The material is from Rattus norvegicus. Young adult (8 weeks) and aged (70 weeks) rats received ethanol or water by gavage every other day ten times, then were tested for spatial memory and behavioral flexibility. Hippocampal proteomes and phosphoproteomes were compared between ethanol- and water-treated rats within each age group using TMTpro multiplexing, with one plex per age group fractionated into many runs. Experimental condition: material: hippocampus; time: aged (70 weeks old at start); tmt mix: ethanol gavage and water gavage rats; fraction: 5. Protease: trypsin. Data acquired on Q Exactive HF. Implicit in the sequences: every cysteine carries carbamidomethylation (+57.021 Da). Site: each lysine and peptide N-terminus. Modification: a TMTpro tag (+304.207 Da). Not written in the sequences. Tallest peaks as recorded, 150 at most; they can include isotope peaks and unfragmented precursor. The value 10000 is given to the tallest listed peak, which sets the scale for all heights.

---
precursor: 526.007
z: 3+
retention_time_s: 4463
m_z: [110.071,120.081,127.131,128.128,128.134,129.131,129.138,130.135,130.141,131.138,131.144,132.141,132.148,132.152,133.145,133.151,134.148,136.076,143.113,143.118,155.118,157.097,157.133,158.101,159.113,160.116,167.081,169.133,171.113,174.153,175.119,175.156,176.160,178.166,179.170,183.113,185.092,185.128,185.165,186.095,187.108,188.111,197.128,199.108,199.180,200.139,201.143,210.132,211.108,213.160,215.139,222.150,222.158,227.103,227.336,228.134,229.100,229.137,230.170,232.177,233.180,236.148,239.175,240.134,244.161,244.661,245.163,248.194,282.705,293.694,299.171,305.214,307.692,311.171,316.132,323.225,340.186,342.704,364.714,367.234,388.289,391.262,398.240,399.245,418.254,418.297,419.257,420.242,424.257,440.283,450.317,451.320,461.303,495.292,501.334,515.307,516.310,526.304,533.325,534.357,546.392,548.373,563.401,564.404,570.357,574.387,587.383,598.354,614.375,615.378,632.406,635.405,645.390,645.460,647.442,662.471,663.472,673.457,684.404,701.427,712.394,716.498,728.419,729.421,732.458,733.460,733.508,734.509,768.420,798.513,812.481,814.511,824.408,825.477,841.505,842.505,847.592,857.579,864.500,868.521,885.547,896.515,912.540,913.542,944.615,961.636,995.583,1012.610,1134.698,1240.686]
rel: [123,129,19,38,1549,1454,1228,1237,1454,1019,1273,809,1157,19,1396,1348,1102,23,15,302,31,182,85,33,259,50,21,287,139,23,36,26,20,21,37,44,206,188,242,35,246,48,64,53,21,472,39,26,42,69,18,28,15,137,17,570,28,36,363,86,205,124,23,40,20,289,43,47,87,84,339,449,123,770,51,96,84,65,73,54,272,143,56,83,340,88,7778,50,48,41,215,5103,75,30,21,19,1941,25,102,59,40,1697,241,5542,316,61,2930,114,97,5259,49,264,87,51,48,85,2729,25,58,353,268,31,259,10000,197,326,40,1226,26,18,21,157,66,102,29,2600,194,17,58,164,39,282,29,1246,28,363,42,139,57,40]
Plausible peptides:
1. NPVNLAVLK | secure
PTMs: only the fixed ones | Monoisotopic mass: 1575.0005 Da | Share of listed intensity explained: 88% | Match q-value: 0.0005 | Species: Rattus norvegicus | Precursor neutral mass: 1574.999 Da
Explained peaks: y1 (451.320); y2 (564.404); y2++ (282.705); y3 (663.472); y4 (734.509); y5 (847.592); y6 (961.636); b1 (419.257); b2 (516.310); b3 (615.378); b4 (729.421); b5 (842.505); b6 (913.542); b7 (1012.610); y2-H2O (546.392); y3-H2O (645.460); y4-H2O (716.498); y6-NH3 (944.615); b3-NH3 (598.354); b4-NH3 (712.394); b5-NH3 (825.477); b6-NH3 (896.515); b7-NH3 (995.583); a1 (391.262); a3 (587.383); a4 (701.427); a5 (814.511); a6 (885.547); internal-AV-CO (143.118); internal-LA-CO (157.133); internal-PV-CO (169.133); internal-AV (171.113); internal-LA (185.128); internal-VL-CO (185.165); internal-PV (197.128); internal-NL-CO (200.139); internal-VL (213.160); internal-NL (228.134); internal-NLA (299.171); internal-PVN (311.171); internal-VNLA (398.240); internal-PVNL (424.257); internal-PVNLA (495.292); cleaved tag (305.214); reporter (127.131); reporter (128.128); reporter (128.134); reporter (129.131); reporter (129.138); reporter (130.135); reporter (130.141); reporter (131.138); reporter (131.144); reporter (132.141); reporter (132.148); reporter (132.152); reporter (133.145); reporter (133.151); reporter (134.148); internal-NL-CO isotope (201.143); internal-NL isotope (229.137)